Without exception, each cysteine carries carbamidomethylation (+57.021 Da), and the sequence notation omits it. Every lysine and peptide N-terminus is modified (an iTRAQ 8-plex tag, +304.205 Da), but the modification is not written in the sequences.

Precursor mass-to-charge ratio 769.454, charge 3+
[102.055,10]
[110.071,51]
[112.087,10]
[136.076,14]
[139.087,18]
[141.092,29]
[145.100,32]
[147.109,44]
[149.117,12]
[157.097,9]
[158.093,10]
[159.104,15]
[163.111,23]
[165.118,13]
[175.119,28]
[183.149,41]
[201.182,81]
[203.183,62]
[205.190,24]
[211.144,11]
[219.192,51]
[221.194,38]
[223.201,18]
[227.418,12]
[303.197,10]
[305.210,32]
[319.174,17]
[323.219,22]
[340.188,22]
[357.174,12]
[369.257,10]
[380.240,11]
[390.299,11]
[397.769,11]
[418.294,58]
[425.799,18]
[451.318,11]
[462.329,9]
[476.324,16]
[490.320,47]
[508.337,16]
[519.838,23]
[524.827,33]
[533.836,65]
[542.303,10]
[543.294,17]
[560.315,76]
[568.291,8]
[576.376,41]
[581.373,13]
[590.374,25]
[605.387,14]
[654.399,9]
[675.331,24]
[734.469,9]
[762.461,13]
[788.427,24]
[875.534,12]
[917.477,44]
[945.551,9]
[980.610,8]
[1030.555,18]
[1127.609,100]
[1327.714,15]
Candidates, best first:
1. IKESLPIEIDQLSGR | 0.99
Mods: only the fixed ones; Elemental formula: C88[13C]14H176N26[15N]2O31; Calculated mass: 2305.3467 Da; Matched intensity: 50%; Cleavages seen: 12 of 14; From protein: Oxidation resistance protein 1 (OXR1, A0A452FDS1)
Annotation:
102.055,imm E
112.087,imm R-NH3
158.093,y1-NH3
175.119,y1
183.149,internal LP-CO
211.144,internal LP
305.210,tag ion
319.174,y3
340.188,internal PIE
357.174,internal IDQ
390.299,a1
418.294,b1
425.799,b2 2+
490.320,b3 2+
524.827,b4-H2O 2+
533.836,b4 2+
542.303,y5-H2O
543.294,y5-NH3
560.315,y5
581.373,b5-H2O 2+
590.374,b5 2+
675.331,y6
762.461,internal KESL
788.427,y7
917.477,y8
1030.555,y9
1127.609,y10
1327.714,y12

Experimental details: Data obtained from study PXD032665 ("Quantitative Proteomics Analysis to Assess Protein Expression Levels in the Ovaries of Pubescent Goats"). Sample from Capra hircus. Experimental condition: strain: Anhui white goat; material: ovary; itraq mix: prepubertal and pubertal ovaries. Cleavage enzyme: trypsin. Measured on Q Exactive HF.